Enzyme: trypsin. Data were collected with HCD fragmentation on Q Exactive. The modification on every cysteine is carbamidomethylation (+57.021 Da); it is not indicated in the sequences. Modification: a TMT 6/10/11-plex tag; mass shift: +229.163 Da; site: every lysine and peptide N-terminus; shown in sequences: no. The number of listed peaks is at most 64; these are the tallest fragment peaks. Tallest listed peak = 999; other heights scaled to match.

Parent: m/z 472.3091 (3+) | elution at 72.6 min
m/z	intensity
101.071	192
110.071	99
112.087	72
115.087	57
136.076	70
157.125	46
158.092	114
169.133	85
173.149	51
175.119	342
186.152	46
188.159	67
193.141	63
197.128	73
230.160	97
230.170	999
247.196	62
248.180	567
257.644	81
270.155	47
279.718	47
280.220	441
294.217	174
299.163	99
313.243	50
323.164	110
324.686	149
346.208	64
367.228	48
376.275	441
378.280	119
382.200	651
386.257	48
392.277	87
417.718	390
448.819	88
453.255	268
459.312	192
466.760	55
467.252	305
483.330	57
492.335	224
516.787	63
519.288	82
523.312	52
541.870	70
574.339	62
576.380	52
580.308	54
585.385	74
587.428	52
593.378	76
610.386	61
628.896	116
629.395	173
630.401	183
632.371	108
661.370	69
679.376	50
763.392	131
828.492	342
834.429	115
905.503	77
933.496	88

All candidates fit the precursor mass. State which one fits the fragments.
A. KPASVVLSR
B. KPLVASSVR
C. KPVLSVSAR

Selected: C, KPVLSVSAR. How many b and y ions does each candidate match? 4 for A, 6 for B and 11 for C.

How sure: 99%
Fragment annotation:
230.170	intact tag
828.492	y8+
175.119	y1+
492.335	b5++
294.217	b1++
158.092	y1-NH3+
632.371	y6+
448.819	b4++
392.277	b3++
519.288	y5+
585.385	b7++
112.087	immonium R-NH3
541.870	b6++
483.330	b5-H2O++
587.428	b1+
576.380	b7-H2O++